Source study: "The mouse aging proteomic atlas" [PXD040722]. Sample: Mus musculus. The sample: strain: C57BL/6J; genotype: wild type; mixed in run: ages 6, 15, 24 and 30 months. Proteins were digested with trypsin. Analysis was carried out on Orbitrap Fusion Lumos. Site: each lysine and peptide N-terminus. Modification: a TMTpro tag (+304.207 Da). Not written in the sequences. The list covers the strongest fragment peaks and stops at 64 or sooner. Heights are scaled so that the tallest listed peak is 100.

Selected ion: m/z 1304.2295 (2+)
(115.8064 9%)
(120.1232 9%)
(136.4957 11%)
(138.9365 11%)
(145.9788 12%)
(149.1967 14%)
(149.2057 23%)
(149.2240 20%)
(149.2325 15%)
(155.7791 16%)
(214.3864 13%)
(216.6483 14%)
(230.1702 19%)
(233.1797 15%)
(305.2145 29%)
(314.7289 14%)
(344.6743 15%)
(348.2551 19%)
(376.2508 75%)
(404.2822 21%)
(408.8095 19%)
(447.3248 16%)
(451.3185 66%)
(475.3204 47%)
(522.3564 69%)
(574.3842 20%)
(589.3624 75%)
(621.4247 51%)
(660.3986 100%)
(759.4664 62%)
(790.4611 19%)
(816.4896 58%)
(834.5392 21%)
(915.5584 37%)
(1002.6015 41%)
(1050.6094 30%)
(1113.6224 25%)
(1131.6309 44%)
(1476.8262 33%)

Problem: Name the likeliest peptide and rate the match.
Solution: AVNAVGVSEPSEISENVVAK
Conf.: 99%
Also possible: none

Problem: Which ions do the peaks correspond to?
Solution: {"451.3185": "y1", "522.3564": "y2", "621.4247": "y3", "834.5392": "y5", "1050.6094": "y7", "1476.8262": "y11", "376.2508": "b1", "475.3204": "b2", "589.3624": "b3", "660.3986": "b4", "759.4664": "b5", "816.4896": "b6", "915.5584": "b7", "1131.6309": "b9", "1113.6224": "b9-H2O", "348.2551": "a1", "447.3248": "a2", "305.2145": "whole tag"}

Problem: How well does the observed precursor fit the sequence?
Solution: Computed m/z 1304.2279, giving +1.2 ppm error.